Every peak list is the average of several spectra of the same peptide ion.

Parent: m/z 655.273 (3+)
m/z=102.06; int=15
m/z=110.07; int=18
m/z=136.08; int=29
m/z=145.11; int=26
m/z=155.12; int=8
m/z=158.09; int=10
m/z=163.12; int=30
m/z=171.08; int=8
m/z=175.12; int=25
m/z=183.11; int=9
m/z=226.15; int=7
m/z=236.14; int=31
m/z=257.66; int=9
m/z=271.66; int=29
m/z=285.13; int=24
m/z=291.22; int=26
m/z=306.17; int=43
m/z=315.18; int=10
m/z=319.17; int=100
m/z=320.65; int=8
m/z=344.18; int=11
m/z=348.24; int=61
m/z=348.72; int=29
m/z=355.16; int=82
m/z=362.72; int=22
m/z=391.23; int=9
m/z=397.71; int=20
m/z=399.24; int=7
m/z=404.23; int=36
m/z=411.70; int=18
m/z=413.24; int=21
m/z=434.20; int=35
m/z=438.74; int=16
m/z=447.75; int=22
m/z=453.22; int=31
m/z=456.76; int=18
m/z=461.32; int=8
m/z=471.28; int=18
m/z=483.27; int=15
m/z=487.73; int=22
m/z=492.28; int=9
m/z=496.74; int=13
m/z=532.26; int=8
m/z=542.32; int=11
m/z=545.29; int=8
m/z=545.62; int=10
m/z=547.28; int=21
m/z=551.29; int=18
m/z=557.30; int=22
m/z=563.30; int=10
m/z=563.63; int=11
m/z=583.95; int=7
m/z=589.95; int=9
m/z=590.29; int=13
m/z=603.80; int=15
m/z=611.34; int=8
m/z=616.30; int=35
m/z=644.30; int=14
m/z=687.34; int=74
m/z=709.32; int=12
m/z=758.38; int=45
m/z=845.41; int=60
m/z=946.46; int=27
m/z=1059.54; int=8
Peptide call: [iTRAQ4plex]-S[Phospho]RTAS[Phospho]LTSAAS[Phospho]IDGSR, probability 55% / [iTRAQ4plex]-SRT[Phospho]AS[Phospho]LTSAAS[Phospho]IDGSR, probability 45%
Too few site-determining ions to place the modification firmly.
Taxon: Mus musculus
Annotated peaks under the best match: 319.17 [y3], 355.16 [b5-H3PO4++], 687.34 [y7-H3PO4], 845.41 [y9-H3PO4], 758.38 [y8-H3PO4], 434.20 [y4], 616.30 [y6-H3PO4], 236.14 [b3-H3PO4++], 271.66 [b4-H3PO4++], 946.46 [y10-H3PO4], 145.11 [cleaved tag], 175.12 [y1], 285.13 [b3++], 547.28 [y5], 411.70 [b6-H3PO4++], 471.28 [b3-H3PO4], 709.32 [b5-H3PO4], 344.18 [y7-H3PO4++], 542.32 [b4-H3PO4], 158.09 [y1-NH3], 1059.54 [y11-H3PO4], 320.65 [b4++]

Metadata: The sample comes from Mus musculus. How were the ions fragmented? By HCD.